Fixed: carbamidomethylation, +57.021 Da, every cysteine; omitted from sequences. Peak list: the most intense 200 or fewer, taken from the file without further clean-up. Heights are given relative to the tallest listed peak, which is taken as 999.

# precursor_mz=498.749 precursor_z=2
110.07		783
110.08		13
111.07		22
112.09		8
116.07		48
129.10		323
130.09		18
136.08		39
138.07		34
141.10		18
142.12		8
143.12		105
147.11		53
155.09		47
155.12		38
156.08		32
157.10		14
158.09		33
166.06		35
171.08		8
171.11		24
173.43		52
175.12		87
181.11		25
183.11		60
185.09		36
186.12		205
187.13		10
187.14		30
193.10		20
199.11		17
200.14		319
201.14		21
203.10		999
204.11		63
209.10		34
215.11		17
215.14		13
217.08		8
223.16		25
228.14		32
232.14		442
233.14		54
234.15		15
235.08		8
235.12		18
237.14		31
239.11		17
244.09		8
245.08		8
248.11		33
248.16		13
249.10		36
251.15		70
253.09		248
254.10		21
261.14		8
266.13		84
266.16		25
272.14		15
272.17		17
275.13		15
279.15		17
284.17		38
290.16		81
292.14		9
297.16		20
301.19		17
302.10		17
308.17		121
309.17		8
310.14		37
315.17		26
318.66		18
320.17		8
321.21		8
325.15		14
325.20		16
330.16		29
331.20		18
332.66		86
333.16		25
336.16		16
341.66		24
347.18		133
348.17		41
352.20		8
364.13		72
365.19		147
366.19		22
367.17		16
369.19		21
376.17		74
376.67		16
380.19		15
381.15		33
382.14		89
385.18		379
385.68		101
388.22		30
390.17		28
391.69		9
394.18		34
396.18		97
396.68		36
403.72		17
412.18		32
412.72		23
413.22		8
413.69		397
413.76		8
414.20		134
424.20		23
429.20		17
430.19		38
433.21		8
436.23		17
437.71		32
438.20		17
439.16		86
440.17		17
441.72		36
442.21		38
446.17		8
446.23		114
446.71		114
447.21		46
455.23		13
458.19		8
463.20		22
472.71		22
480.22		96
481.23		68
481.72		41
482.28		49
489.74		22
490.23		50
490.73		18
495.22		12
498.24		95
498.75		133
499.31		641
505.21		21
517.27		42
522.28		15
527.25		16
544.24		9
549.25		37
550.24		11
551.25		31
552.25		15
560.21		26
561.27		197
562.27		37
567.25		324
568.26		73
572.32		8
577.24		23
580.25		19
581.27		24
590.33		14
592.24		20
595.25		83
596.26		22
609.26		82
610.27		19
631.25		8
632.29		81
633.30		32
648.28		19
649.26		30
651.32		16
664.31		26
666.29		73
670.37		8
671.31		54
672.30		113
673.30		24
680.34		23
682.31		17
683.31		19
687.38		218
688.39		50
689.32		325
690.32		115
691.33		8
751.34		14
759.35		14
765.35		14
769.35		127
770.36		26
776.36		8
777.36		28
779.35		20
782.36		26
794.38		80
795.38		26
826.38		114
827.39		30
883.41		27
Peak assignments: imm. H 110.07, imm. H M+1 111.07, imm. R-NH3 112.09, a2 143.12, y1-NH3 158.09, b2 171.11, y1 175.12, y2-NH3 215.11, y2 232.14, y2 M+1 233.14, y2 M+2 234.15, b3-H2O 290.16, b3 308.17, b3 M+1 309.17, y6-H2O++ 336.16, internal VHQ 365.19, internal HQD 381.15, y7++ 413.69, y7++ M+1 414.20, b4 436.23, y4 446.23, internal QDVD 458.19, p-H2O++ 489.74, p-NH3++ 490.23, p-NH3++ M+1 490.73, p++ 498.75, y5-NH3 544.24, b5 551.25, y5 561.27, y5 M+1 562.27, y6-H2O 671.31, y6-NH3 672.30, y6-NH3 M+1 673.30, y6 689.32, y6 M+1 690.32, y6 M+2 691.33, b7 765.35, y7 826.38, y7 M+1 827.39
Candidate: AVHQDVDGR, probability 99%
Modified residues: none | Chemical formula: C40H65N15O15 | Calculated mass: 995.4785 Da | Matched intensity: 32% | Bond coverage: 6 of 8 | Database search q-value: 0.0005 | Protein: Ketol-acid reductoisomerase, chloroplastic (At3g58610, Q05758)

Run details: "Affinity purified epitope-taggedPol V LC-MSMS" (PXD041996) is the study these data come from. Organism(s): Arabidopsis thaliana. The sample: strain: T87 cell line; material: cultured cells; genotype: stably expressing 3xFLAG-10xHis-NRPE1 and GFP; extract: anti-FLAG affinity purified Pol V complex; medium: JPL3 medium. Protein cleavage by trypsin. Spectra were recorded on Q Exactive using HCD fragmentation.